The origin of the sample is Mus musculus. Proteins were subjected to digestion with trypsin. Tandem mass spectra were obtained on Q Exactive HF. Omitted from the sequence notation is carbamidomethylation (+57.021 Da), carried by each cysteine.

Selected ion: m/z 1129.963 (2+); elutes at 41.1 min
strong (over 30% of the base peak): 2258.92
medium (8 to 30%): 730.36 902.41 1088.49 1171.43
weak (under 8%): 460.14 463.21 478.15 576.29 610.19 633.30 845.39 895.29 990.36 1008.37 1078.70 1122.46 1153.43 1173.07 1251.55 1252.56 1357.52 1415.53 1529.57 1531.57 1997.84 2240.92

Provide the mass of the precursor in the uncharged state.
Neutral mass = 2 × (m/z − 1.00728) = 2257.911 Da.

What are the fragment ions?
{"463.21": "y3", "576.29": "y4", "633.30": "y5", "730.36": "y6", "845.39": "y7", "902.41": "y8", "1088.49": "y9", "1251.55": "y10", "1997.84": "y16", "478.15": "b4", "895.29": "b7", "1008.37": "b8", "1171.43": "b9", "1357.52": "b10", "1529.57": "b12", "460.14": "b4-H2O", "990.36": "b8-H2O", "1153.43": "b9-H2O", "2258.92": "parent", "1252.56": "y10+i"}

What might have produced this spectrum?
TCSECQELYWGDPGLQCR
Estimated probability: 99%

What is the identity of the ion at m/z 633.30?
The peak at m/z 633.30 belongs to y5, i.e. the last 5 residues (GLQCR), charge 1+.

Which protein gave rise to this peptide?
Laminin subunit beta-2 (Lamb2, Q61292), residues 1125 to 1142.

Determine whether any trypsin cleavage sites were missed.
No missed sites.